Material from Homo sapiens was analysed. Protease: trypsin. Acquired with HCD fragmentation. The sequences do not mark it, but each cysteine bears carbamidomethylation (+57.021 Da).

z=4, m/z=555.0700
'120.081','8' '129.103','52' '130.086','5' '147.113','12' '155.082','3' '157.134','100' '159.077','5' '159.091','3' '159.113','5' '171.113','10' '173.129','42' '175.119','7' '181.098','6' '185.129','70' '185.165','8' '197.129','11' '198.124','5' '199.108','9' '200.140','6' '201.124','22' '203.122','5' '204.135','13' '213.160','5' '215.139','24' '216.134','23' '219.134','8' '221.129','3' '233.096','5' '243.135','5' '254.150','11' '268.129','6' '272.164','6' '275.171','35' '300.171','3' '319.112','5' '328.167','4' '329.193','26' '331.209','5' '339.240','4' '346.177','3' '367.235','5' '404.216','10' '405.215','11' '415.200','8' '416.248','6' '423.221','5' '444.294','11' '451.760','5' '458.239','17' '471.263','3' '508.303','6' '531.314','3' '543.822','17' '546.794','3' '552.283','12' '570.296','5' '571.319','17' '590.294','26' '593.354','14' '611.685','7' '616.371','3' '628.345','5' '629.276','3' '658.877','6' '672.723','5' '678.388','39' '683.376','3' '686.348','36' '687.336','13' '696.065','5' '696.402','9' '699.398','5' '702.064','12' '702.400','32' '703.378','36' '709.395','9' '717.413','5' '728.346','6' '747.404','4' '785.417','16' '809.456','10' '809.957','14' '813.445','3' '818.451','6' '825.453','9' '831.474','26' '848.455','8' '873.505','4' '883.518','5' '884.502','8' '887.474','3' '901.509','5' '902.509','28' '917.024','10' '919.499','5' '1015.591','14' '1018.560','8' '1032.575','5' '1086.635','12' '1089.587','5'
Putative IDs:
* IASISKSLTMVALAKLWEAGK | confident
Chemical formula: C101H173N25O28S
Matched intensity: 68%
Taxon: Homo sapiens
Measured neutral mass: 2216.251 Da
Order taken from the database: S7-L8
Identified fragments: 129.10: y(1)-H2O | 130.09: y(1)-NH3 | 147.11: y(1) | 157.13: a(2) | 159.08: int(AS) | 159.09: imm W | 171.11: int(VA) | 173.13: int(SI-CO) | 185.13: b(2) | 197.13: int(LT-H2O) | 198.12: int(SK-H2O) | 200.14: int(AK) | 201.12: int(SI) | 204.14: y(2) | 215.14: int(LT) | 216.13: int(SK) | 233.10: int(TM) | 254.15: b(3)-H2O | 272.16: b(3) | 275.17: y(3) | 300.17: int(LW) | 367.24: b(4)-H2O | 404.22: y(4) | 416.25: y(7)++ | 451.76: y(8)++ | 508.30: y(9)++ | 543.82: y(10)++ | 590.29: y(5) | 593.35: y(11)++ | 611.69: y(17)+++ | 658.88: y(12)++ | 678.39: y(19)+++ | 686.35: y(6)-NH3 | 702.06: y(20)+++ | 703.38: y(6) | 709.40: y(13)++ | 809.46: y(15)++ | 809.96: y(15)++ iso1 | 831.47: y(7) | 873.51: y(16)++ | 883.52: b(9)-H2O | 884.50: b(9)-NH3 | 902.51: y(8) | 917.02: y(17)++ | 1015.59: y(9) | 1032.58: b(10) | 1086.64: y(10)